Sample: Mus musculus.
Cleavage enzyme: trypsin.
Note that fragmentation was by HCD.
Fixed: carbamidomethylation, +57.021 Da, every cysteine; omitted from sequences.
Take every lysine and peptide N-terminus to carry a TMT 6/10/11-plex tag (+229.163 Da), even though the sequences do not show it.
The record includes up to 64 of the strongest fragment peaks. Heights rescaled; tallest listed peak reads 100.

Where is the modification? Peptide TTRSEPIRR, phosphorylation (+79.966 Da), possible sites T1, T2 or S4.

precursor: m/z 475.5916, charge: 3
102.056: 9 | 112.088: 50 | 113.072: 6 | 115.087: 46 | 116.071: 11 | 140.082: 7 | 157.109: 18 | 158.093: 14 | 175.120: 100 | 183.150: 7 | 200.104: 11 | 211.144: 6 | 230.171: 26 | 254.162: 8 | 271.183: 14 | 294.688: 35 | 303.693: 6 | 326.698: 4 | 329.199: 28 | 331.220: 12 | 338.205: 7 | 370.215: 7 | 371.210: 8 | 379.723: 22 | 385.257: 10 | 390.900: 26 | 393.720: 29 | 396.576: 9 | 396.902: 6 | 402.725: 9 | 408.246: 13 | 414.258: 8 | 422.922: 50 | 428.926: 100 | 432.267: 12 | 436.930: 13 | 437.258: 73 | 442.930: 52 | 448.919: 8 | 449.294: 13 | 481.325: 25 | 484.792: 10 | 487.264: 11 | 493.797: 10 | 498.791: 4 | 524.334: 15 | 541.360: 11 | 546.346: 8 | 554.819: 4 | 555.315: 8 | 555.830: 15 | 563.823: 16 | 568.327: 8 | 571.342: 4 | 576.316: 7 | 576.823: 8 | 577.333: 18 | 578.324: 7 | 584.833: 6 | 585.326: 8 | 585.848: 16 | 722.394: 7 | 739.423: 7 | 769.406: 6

Fits S4, not T2: b3 2+ at 294.688 and b2 at 432.267. The modification must be on S4, not on T1, to fit b3 2+ at 294.688 and b2 at 432.267. So it is S4: TTRS(ph)EPIRR.

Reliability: secure, 99%
Ion assignments: 175.120: y1, 541.360: y4, 271.183: y4 2+, 331.220: b1, 432.267: b2, 294.688: b3 2+, 157.109: y1-H2O, 158.093: y1-NH3, 524.334: y4-NH3, 326.698: y5-H2O 2+, 739.423: y6-H3PO4, 370.215: y6-H3PO4 2+, 414.258: b2-H2O, 571.342: b3-NH3, 329.199: b4-H3PO4 2+, 393.720: b5-H3PO4 2+, 498.791: b7-H3PO4 2+, 442.930: p-H3PO4 3+, 102.056: imm. E, 112.088: imm. R-NH3, 230.171: cleaved tag